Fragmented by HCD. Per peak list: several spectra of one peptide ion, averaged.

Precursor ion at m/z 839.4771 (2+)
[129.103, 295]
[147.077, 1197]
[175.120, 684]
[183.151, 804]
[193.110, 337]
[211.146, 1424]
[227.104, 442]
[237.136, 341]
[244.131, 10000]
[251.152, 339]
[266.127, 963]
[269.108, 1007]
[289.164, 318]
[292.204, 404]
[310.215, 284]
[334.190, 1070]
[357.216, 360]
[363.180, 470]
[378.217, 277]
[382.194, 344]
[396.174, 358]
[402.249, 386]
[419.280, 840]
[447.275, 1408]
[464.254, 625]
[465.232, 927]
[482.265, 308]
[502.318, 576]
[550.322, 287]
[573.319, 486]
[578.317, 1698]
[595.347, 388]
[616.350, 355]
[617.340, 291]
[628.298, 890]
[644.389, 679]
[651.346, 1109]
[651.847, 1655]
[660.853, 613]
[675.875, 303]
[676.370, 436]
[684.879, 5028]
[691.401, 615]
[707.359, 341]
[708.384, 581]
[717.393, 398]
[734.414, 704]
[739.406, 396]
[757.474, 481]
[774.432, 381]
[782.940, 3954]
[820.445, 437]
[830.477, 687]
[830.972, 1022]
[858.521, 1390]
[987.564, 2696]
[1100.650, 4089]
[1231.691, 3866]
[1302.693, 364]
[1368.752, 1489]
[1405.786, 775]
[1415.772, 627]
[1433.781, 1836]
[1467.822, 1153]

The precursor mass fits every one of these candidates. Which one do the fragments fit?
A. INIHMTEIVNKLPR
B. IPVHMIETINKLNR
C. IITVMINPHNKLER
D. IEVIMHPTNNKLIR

B, i.e. IPVHMIETINKLNR. Matched b and y ions: 2 for A, 21 for B, 3 for C and 5 for D.

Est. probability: 0.99
Peak identities: 175.120 = y1 | 183.151 = a2 | 211.146 = b2 | 237.136 = int VH | 269.108 = int HM | 289.164 = y2 | 292.204 = b3-H2O | 310.215 = b3 | 334.190 = int PVH | 382.194 = int HMI | 402.249 = y3 | 419.280 = a4 | 447.275 = b4 | 465.232 = int PVHM | 550.322 = a5 | 578.317 = b5 | 616.350 = y10++ | 644.389 = y5 | 675.875 = y11-H2O++ | 676.370 = y11-NH3++ | 684.879 = y11++ | 691.401 = b6 | 707.359 = int PVHMIE | 734.414 = y12++ | 757.474 = y6 | 774.432 = y13-NH3++ | 782.940 = y13++ | 820.445 = b7 | 830.477 = parent-H2O++ | 830.972 = parent-NH3++ | 858.521 = y7 | 987.564 = y8 | 1100.650 = y9 | 1231.691 = y10 | 1368.752 = y11 | 1467.822 = y12